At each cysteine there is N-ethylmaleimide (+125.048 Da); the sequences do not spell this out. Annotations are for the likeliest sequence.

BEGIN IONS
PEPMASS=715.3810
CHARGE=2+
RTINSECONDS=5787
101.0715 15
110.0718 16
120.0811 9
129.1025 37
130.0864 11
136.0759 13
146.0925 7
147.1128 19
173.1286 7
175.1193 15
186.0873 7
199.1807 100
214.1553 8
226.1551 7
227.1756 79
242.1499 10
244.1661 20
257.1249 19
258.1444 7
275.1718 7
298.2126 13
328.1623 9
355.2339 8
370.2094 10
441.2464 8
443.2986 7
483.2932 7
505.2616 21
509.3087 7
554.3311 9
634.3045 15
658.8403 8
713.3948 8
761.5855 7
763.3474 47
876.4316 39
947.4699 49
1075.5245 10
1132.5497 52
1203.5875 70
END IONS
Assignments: y1 = 147.11, y2 = 275.17, y4 = 505.26, y5 = 634.30, y6 = 763.35, y7 = 876.43, y8 = 947.47, y9 = 1075.52, y10 = 1132.55, y11 = 1203.59, y12(2+) = 658.84, b2 = 227.18, b3 = 298.21, b4 = 355.23, b5 = 483.29, b6 = 554.33, y1-H2O = 129.10, y1-NH3 = 130.09, y2-NH3 = 258.14, a2 = 199.18, GQ internal = 186.09, LAG internal = 242.15, AGQ internal = 257.12, AGQA internal = 328.16, LAGQ internal = 370.21, imm Q = 101.07
Best match: LLAGQAIEETEQK 99%
Molecular formula: C61H104N16O23
Calculated mass: 1428.7460 Da
Share of listed intensity explained: 83%
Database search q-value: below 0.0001

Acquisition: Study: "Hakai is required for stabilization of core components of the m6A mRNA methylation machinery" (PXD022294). The origin of the sample is Drosophila melanogaster. Sample conditions: strain: S2R+; material: cells; genotype: control knockdown (lacZ dsRNA). Proteins were proteolysed with trypsin. Spectra were recorded on Q Exactive Plus using HCD fragmentation.